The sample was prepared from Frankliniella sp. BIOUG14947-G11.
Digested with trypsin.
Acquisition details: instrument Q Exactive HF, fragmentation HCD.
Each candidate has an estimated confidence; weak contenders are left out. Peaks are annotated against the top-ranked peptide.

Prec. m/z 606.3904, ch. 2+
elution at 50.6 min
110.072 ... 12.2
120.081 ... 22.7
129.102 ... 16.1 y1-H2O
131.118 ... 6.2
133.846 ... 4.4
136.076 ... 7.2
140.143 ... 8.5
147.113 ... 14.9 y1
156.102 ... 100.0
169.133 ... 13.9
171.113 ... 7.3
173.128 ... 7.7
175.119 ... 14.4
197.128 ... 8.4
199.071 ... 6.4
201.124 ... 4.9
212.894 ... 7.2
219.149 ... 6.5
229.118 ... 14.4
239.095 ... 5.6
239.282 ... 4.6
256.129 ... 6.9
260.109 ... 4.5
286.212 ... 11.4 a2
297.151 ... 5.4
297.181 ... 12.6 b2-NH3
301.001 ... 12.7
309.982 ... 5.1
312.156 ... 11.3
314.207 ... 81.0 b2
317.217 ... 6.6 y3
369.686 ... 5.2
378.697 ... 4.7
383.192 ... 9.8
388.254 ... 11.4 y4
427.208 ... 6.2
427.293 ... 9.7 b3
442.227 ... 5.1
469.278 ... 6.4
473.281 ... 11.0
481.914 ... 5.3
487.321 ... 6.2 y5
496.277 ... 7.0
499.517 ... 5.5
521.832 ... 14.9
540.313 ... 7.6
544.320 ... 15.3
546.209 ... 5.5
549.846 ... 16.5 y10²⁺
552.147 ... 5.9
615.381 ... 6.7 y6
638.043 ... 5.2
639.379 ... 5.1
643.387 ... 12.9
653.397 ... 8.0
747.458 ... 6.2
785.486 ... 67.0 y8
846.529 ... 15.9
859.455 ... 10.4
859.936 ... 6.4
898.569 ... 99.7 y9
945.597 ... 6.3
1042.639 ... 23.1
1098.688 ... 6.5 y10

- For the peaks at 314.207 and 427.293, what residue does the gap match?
  The interval measures 113.086 and matches leucine or isoleucine (L/I), residue mass 113.084.

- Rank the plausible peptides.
  * LK[+72.0211]IGLQVAAVK - 0.90